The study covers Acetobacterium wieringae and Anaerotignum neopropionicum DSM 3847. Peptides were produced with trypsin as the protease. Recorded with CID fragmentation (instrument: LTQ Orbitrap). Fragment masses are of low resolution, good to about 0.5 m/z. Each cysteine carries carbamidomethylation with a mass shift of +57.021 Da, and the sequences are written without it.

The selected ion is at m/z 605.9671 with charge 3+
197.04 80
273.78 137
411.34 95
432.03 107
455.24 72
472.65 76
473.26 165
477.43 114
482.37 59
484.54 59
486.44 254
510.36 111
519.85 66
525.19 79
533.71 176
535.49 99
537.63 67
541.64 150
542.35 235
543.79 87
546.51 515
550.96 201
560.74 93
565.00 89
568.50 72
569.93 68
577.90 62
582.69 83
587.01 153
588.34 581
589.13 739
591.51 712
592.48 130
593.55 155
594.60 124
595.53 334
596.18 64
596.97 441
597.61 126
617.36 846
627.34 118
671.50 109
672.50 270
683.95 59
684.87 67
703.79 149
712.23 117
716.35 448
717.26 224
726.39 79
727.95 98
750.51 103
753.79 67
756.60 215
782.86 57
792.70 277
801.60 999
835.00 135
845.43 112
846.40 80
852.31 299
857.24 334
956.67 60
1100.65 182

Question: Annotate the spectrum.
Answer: 432.03 y3 +QER, 546.51 y4 +N, 273.78 y4++, 617.36 y5 +A, 716.35 y6 +V, 845.43 y7 +E, 672.50 y11++, 801.60 y13++ +EE, 852.31 y14++ +T, 568.50 y14+++, 473.26 b4, 857.24 b7 +QKQ, 486.44 b8++ +N, 1100.65 b9 +E, 550.96 b9++, 535.49 y9-H2O++, 455.24 b4-H2O, 477.43 b8-H2O++, 591.51 b10-H2O++, 683.95 b12-H2O++, 717.26 y6 iso1

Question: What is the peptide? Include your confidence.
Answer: LTEEQKQNEVANQER
Chance of being right: 99%

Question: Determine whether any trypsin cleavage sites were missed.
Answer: The missed-cleavage count is 1, with no cut after K6.

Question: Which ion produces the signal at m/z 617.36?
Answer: The peak at m/z 617.36 is the ion y5, which here means the last 5 residues (ANQER), charge 1+.